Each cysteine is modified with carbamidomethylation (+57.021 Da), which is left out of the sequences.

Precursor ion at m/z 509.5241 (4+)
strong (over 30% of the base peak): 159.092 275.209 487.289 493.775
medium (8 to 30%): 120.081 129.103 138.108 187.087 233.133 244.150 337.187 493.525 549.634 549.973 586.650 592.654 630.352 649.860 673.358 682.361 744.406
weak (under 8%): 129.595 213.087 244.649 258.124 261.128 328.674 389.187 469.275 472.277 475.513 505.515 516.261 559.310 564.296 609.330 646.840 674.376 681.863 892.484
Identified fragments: imm. F at 120.081, y1-H2O at 129.103, y2-NH3++ at 129.595, y2++ at 138.108, imm. W at 159.092, PD internal at 213.087, a2 at 233.133, y4++ at 244.150, AW internal at 258.124, b2 at 261.128, y2 at 275.209, y5-NH3++ at 328.674, y5++ at 337.187, b3 at 389.187, y4-H2O at 469.275, LKET internal at 472.277, y4 at 487.289, precursor-CH4SO++++ at 493.525, y8-H2O++ at 493.775, b9++ at 516.261, y14+++ at 549.634, y14+++ isotope at 549.973, b10-NH3++ at 564.296, y5 at 673.358, b12++ at 681.863, y6 at 744.406
Rank 1: M[+15.9949]LQGNLKETLFAWPDKK (90%)
PTMs: oxidation on M1
Molecular formula: C93H147N23O26S
Theoretical neutral mass: 2034.0608 Da
Backbone bonds with an ion: 7 of 16
Source protein: Cysteine dioxygenase type 1 (CDO1, Q16878)
Protein positions: 97-113
Organism: Homo sapiens
Neutral mass: 2034.067 Da
Order not shown by the fragments: M1-L2, G4-T9, L10-F11, P14-D15

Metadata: Sample: Homo sapiens. Cleavage enzyme: trypsin. Fragmented by HCD.